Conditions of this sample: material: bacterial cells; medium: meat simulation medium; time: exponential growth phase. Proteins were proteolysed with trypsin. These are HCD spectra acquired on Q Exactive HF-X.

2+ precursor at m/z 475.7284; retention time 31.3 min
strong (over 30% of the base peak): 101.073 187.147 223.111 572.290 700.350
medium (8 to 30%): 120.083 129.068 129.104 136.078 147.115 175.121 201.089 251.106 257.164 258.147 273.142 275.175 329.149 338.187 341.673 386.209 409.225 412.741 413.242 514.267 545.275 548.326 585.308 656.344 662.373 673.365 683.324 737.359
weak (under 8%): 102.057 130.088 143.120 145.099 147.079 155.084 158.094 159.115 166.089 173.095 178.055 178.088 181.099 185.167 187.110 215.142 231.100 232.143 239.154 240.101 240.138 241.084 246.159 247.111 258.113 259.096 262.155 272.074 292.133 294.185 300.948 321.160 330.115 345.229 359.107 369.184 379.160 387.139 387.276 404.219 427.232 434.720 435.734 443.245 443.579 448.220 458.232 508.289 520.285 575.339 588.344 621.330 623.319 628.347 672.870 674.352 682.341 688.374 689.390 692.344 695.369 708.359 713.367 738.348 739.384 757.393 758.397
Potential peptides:
#1 SYQYAYR, 99%
Mods: none | Chemical formula: C44H59N11O13 | Calculated mass: 949.4294 Da | Precursor mass error: +13.5 ppm | Matched intensity: 35% | Bonds covered: 5 of 6 | Stretches of unproven order: S1-Y2
Ion assignments: {"y1": 175.121, "y2": 338.187, "y3": 409.225, "y4": 572.290, "y5": 700.350, "b2": 251.106, "y1-NH3": 158.094, "y2-NH3": 321.160, "y5-NH3": 683.324, "a2": 223.111, "Imm-Q": 101.073, "Imm-Y": 136.078}